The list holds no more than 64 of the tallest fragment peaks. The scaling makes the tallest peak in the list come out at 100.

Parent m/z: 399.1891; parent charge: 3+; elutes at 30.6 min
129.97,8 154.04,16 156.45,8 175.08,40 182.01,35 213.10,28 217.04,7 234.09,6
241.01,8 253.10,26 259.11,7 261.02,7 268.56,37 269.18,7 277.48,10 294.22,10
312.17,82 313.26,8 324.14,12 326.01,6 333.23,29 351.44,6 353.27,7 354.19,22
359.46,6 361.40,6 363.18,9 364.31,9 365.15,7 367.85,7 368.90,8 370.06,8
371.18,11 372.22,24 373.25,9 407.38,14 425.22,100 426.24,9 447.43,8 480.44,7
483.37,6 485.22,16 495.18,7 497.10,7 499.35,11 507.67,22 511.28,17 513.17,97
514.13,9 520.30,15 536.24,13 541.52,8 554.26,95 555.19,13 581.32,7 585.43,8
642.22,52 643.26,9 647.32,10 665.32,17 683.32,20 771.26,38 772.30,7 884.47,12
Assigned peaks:
- 175.08: y_1 +R
- 312.17: y_2 +H
- 425.22: y_3 +L
- 213.10: y_3++
- 554.26: y_4 +E
- 683.32: y_5 +E
- 513.17: b_5
- 642.22: b_6 +E
- 771.26: b_7 +E
- 884.47: b_8 +L
- 511.28: b_9++ +H
- 294.22: y_2-H2O
- 536.24: y_4-H2O
- 665.32: y_5-H2O
- 182.01: b_2-H2O
- 253.10: b_3-H2O
- 495.18: b_5-H2O
- 354.19: a_4
- 333.23: y_5-H2O++ or y_8+++
- 426.24: y_3 isotope
- 514.13: b_5 isotope
- 555.19: y_4 isotope
- 643.26: b_6 isotope
- 772.30: b_7 isotope
Interpretation: QAAE[Dehydrated]MEELHR, probability 0.40 / QAAEMEE[Dehydrated]LHR, probability 0.20 / QAAEME[Dehydrated]ELHR, probability 0.10 / something else, probability 0.30
Positional isomers that this scan does not fully resolve.
Measured neutral mass: 1194.545 Da

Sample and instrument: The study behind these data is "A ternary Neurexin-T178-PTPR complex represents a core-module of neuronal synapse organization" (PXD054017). Species listed for the study: Mus musculus and Rattus norvegicus. Recorded for this sample: material: brain membrane fraction; treatment: affinity purification with anti-NXPH1; method: Orbitrap Elite, CID top10. The digest was prepared with trypsin. Fragmentation by CID. Expect fragment mass errors of up to 0.5 m/z.